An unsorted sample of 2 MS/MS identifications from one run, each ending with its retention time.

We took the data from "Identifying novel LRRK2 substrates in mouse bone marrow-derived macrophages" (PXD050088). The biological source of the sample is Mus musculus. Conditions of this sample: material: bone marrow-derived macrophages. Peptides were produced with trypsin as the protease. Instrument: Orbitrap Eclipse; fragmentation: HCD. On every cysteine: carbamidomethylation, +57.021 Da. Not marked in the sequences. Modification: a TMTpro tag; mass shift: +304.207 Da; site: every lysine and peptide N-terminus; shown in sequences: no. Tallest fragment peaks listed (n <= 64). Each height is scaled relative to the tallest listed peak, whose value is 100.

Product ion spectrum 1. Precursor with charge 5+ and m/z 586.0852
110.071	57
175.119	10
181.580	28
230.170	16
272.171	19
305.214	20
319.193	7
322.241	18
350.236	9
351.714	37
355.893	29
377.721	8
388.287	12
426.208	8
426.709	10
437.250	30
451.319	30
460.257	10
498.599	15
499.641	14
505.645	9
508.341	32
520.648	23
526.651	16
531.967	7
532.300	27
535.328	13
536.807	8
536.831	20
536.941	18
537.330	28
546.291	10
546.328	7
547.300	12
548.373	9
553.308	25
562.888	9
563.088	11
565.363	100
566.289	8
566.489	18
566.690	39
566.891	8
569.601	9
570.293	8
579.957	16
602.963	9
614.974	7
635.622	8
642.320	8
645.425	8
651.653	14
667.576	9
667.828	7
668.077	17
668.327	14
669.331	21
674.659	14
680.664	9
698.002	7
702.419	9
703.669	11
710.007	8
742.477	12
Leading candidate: GRKDEDS[Phospho]DDESQSSHGGK
Confidence: probable
Other contenders: GRKDEDSDDES[Phospho]QSSHGGK, outside chance
The doubt is over which residue is modified.
Explained peaks, taking the likeliest candidate:
110.071 → Imm-H
305.214 → tag ion
351.714 → y4++
355.893 → b4+++
437.250 → b6+++
451.319 → y1+
508.341 → y2+
546.291 → y8++
565.363 → y3+
566.489 → precursor-H3PO4^5
566.690 → precursor-H3PO4^5 isotope
566.891 → precursor-H3PO4^5 2nd isotope
569.601 → b9+++
668.327 → y10++
702.419 → y4+
Recorded at 24.2 min

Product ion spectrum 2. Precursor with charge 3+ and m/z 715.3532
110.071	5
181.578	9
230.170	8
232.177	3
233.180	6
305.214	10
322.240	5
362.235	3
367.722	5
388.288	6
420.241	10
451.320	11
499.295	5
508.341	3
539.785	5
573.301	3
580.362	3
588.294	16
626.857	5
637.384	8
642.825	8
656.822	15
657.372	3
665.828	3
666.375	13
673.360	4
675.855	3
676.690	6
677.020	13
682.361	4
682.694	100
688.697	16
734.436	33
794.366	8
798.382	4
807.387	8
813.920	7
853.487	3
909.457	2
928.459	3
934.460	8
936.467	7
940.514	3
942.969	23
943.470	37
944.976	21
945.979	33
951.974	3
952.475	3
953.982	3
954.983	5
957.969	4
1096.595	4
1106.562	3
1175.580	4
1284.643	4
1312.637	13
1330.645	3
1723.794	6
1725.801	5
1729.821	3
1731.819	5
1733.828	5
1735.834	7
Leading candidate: DCVDRGVS[Phospho]HPGEK
Confidence: secure
Explained peaks:
110.071 → Imm-H
305.214 → tag ion
367.722 → y4++
420.241 → b1+
451.320 → y1+
580.362 → y2+
588.294 → b8-H3PO4++
626.857 → y9-H3PO4++
637.384 → y3+
656.822 → b9-H3PO4++
682.694 → precursor-H3PO4+++
734.436 → y4+
794.366 → b4+
798.382 → b12-H3PO4++
813.920 → y12-H3PO4++
853.487 → y5-H2O+
940.514 → y6-H3PO4+
1106.562 → b7+
1175.580 → b8-H3PO4+
1312.637 → b9-H3PO4+
Recorded at 33.5 min